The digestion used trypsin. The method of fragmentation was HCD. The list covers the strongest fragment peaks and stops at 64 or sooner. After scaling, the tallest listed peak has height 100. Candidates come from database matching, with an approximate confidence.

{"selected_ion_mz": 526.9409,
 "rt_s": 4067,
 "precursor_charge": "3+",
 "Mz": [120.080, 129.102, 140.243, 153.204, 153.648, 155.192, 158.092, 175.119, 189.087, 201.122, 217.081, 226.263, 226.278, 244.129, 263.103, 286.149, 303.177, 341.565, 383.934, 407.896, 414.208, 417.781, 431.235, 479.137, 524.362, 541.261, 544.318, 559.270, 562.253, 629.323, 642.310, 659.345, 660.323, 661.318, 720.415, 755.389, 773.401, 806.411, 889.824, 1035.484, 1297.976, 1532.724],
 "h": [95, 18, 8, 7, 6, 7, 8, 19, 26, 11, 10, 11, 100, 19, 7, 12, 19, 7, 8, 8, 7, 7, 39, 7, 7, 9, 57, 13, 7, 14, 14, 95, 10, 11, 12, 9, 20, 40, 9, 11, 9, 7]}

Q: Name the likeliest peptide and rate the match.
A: SEDKVTLFDIQQR
Reliability: 99%

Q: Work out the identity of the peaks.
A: 120.080 = imm(F) | 158.092 = y1-NH3+ | 175.119 = y1+ | 189.087 = a2+ | 201.122 = internal VT | 217.081 = b2+ | 244.129 = internal DK | 263.103 = internal FD | 286.149 = y2-NH3+ | 303.177 = y2+ | 414.208 = y3-NH3+ | 431.235 = y3+ | 541.261 = b5-H2O+ | 544.318 = y4+ | 559.270 = b5+ | 642.310 = b6-H2O+ | 659.345 = y5+ | 660.323 = b6+ | 755.389 = b7-H2O+ | 773.401 = b7+ | 806.411 = y6+